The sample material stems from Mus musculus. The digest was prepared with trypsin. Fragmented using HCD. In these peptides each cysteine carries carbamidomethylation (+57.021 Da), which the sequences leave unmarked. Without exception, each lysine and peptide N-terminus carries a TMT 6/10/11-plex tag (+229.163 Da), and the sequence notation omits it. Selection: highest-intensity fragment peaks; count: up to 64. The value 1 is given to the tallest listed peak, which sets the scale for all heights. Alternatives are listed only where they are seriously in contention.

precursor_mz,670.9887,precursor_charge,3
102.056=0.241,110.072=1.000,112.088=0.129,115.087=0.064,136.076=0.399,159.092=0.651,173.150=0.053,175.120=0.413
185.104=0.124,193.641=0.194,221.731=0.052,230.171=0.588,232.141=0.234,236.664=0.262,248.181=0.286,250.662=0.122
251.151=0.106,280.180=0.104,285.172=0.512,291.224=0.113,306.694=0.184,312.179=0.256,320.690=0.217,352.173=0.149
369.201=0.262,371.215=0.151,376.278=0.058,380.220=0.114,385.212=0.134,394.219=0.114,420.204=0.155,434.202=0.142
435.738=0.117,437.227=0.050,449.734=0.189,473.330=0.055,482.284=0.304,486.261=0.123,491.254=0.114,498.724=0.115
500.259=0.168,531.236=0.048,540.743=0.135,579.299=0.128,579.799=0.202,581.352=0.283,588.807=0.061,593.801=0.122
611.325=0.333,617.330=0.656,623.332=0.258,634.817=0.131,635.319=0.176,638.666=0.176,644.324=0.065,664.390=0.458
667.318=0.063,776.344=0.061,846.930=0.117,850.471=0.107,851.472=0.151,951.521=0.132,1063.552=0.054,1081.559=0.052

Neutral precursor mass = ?
2009.944 Da = 3 × (m/z − 1.00728).

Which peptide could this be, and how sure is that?
RNS[+79.9663]AEETWM[+15.9949]VIHGR
Estimated confidence: 99%

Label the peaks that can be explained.
175.120 (y1); 232.141 (y2); 369.201 (y3); 185.104 (y3++); 482.284 (y4); 581.352 (y5); 193.641 (b1++); 250.662 (b2++); 667.318 (b3); 434.202 (b5++); 498.724 (b6++); 352.173 (y3-NH3); 664.390 (y6-CH4SO); 850.471 (y7-CH4SO); 951.521 (y8-CH4SO); 285.172 (b3-H3PO4++); 320.690 (b4-H3PO4++); 385.212 (b5-H3PO4++); 449.734 (b6-H3PO4++); 500.259 (b7-H3PO4++); 251.151 (int IH); 102.056 (immonium E); 110.072 (immonium H); 112.088 (immonium R-NH3); 159.092 (immonium W); 230.171 (whole tag)

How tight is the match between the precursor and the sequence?
Expected m/z 670.9855; deviation +4.8 ppm.

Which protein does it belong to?
Cytochrome b5 type B (Cyb5b, Q9CQX2), residues 31 to 44.